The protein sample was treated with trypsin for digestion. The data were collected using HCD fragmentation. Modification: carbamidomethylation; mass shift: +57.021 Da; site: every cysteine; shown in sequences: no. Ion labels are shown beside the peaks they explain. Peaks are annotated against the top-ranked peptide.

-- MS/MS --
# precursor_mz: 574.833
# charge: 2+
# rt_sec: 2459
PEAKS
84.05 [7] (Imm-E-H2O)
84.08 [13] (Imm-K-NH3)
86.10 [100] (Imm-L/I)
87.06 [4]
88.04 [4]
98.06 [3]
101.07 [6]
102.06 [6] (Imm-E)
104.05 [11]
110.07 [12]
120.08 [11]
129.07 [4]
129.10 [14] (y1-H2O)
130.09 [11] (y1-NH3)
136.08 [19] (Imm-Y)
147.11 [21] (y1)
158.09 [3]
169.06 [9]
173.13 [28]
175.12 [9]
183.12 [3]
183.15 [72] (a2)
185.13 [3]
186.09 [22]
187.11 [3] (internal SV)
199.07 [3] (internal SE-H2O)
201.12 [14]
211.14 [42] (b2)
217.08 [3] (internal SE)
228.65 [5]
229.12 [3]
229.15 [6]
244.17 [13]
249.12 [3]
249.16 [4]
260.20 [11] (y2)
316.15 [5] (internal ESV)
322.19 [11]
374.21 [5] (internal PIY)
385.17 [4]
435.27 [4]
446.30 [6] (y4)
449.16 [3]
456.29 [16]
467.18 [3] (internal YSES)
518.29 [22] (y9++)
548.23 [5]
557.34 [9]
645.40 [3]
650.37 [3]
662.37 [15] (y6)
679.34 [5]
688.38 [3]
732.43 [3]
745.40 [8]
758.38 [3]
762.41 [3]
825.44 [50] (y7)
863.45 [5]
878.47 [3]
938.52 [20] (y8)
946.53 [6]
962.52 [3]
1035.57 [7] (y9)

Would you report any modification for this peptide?
No, nothing to report.

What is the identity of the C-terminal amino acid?
Lysine (K).

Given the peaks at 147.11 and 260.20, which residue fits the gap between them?
The residue mass of leucine or isoleucine (L/I) is 113.08, which matches the gap of 113.09.

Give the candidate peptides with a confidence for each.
{"LPIYSESVIK": "99%"}
Another precursor seems to contribute: IAHLASGLDTGMTPIAR (3+, m/z 575.31): y1 = 175.12, b2 = 185.13, b3 = 322.19, b4 = 435.27, y4 = 456.29, y5 = 557.34, b7 = 650.37, y6 = 688.38, y7 = 745.40, b9 = 878.47